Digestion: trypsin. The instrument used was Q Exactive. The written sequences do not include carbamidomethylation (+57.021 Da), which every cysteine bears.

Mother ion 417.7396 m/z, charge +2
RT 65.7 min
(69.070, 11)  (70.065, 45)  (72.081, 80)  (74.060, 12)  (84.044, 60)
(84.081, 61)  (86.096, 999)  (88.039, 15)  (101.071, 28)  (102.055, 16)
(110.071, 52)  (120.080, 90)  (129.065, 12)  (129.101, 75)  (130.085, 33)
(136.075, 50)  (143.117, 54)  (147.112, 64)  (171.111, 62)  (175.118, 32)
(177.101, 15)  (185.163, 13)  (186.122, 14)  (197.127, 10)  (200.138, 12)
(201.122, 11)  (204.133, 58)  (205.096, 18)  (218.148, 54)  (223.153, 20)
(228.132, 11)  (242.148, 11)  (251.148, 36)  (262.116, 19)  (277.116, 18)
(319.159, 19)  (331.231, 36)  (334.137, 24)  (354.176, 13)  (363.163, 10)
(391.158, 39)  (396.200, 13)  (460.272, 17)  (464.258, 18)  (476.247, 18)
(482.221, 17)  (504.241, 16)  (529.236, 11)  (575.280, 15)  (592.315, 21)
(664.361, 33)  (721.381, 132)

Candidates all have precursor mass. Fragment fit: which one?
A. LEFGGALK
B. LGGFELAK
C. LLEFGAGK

LGGFELAK, labeled B. Matched b and y ions stand at 5 for A, 9 for B and 3 for C.

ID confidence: high
Peak assignments: y1 at 147.112, y2 at 218.148, y3 at 331.231, y4 at 460.272, y6 at 664.361, y7 at 721.381, b2 at 171.111, b3 at 228.132, b5 at 504.241, y1-H2O at 129.101, y1-NH3 at 130.085, y2-NH3 at 201.122, a2 at 143.117, a3 at 200.138, a5 at 476.247, internal-GF-CO at 177.101, internal-GF at 205.096, internal-GGF at 262.116, internal-FE at 277.116, internal-GFE at 334.137, internal-GGFE at 391.158, imm. E-H2O at 84.044, imm. K-NH3 at 84.081, imm. L/I at 86.096, imm. E at 102.055, imm. F at 120.080